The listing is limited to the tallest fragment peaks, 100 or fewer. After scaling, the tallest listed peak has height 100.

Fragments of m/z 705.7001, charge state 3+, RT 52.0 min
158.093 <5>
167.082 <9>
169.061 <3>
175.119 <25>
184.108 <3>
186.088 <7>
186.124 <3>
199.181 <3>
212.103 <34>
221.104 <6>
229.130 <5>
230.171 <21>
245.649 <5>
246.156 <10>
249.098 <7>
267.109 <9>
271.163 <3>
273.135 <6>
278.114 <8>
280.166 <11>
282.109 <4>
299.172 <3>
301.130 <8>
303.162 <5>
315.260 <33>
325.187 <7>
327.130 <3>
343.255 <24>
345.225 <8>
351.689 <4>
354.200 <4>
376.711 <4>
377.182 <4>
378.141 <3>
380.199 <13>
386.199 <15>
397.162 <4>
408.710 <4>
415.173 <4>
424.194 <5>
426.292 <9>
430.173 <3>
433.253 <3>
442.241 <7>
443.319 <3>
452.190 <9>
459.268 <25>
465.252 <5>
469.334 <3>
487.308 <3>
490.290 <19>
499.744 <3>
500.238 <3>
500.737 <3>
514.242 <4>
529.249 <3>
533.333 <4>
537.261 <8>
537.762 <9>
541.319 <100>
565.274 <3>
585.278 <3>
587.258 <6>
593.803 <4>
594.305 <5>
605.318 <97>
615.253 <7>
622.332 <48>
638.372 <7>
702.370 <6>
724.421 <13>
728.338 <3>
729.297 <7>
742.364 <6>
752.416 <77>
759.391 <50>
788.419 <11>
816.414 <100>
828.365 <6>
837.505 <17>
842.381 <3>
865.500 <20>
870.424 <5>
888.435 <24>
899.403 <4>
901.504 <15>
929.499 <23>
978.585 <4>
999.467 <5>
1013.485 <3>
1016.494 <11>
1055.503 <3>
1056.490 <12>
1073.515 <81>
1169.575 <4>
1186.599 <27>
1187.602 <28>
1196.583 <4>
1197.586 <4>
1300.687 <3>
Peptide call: [TMT6plex]-IM[Oxidation]DPNIIGQEHYNVAR (very strong)
Modified residues: a TMT 6/10/11-plex tag on the N-terminus and oxidation on M2
Calculated mass: 2114.0782 Da
Intensity explained: 85%
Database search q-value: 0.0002
Neutral mass: 2114.078 Da
Order not shown by the fragments: none
Interpreted peaks: y1-NH3 158.093, y1 175.119, internal PN-CO 184.108, internal GQ 186.088, internal PN 212.103, y2-NH3 229.130, cleaved tag 230.171, y2 246.156, internal EH-H2O 249.098, internal EH 267.109, internal HY-CO 273.135, internal YN 278.114, internal IGQ 299.172, internal HY 301.130, a1 315.260, internal PNI 325.187, internal DPN 327.130, b1 343.255, y3 345.225, internal YNV 377.182, y6^2 380.199, internal HYN 415.173, b2-CH4SO 426.292, internal EHY 430.173, y4-NH3 442.241, internal GQEH 452.190, y4 459.268, b2 490.290, y8-H2O^2 499.744, y8-NH3^2 500.238, y8-NH3^2 isotope 500.737, internal HYNV 514.242, y9^2 537.261, y9^2 isotope 537.762, b3-CH4SO 541.319, y10^2 593.803, y10^2 isotope 594.305, b3 605.318, y5 622.332, b4-CH4SO 638.372, b4 702.370, y6-NH3 742.364, b5-CH4SO 752.416, y6 759.391, a5 788.419, b5 816.414, b6-CH4SO 865.500, y7-H2O 870.424, y7 888.435, a6 901.504, b6 929.499, b7-CH4SO 978.585, y8-NH3 999.467, y8 1016.494, y9-H2O 1055.503, y9-NH3 1056.490, y9 1073.515, y10-NH3 1169.575, y10 1186.599, y10 isotope 1187.602

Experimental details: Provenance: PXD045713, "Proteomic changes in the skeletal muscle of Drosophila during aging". organism=Drosophila melanogaster. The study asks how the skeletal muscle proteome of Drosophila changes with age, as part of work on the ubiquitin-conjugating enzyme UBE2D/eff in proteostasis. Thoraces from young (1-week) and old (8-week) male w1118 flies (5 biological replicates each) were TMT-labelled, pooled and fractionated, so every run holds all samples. Sample details: run type: fraction series; strain: w1118; material: thorax (skeletal muscle), male; mixed conditions: age 1 week and 8 weeks; fraction: 14. Digestion was done with trypsin. Instrument: Orbitrap Fusion, HCD.